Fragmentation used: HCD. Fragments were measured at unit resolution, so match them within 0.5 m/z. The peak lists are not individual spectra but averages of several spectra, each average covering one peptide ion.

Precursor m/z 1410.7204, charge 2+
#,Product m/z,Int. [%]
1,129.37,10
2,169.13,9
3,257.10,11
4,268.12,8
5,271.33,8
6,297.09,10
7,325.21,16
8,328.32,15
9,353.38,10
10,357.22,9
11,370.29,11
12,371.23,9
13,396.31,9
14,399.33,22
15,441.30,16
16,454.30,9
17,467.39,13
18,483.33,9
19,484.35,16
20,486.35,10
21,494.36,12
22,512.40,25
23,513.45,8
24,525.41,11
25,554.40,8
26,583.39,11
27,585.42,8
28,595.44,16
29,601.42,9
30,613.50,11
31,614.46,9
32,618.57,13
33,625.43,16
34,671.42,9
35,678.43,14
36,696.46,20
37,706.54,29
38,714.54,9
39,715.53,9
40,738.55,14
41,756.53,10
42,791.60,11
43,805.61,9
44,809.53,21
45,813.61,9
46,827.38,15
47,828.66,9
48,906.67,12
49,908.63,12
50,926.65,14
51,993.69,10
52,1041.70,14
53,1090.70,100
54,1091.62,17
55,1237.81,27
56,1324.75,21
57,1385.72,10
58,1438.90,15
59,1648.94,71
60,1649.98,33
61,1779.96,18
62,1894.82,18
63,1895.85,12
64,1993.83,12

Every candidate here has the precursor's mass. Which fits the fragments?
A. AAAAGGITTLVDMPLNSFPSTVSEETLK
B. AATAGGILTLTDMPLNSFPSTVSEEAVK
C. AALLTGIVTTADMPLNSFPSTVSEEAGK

The answer is A. Matched fragment ions of the b and y series: 19 for A, 1 for B and 2 for C.

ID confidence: firm, 99%
Annotation:
y10 1090.70
y15 1648.94
y15 iso1 1649.98
y6 706.54
y11 1237.81
b7 512.40
b6 399.33
y12 1324.75
b10-18 809.53
b9-18 696.46
y16 1779.96
y10 iso1 1091.62
b8-18 595.44
a7 484.35
b5-17 325.21
y13 1438.90
b12 1041.70
b11 926.65
y8 906.67
b7-18 494.36
b11-18 908.63
b8 613.50
y9 993.69
y5-18 601.42
y7 805.61
b9 714.54
b7 iso1 513.45
a8 585.42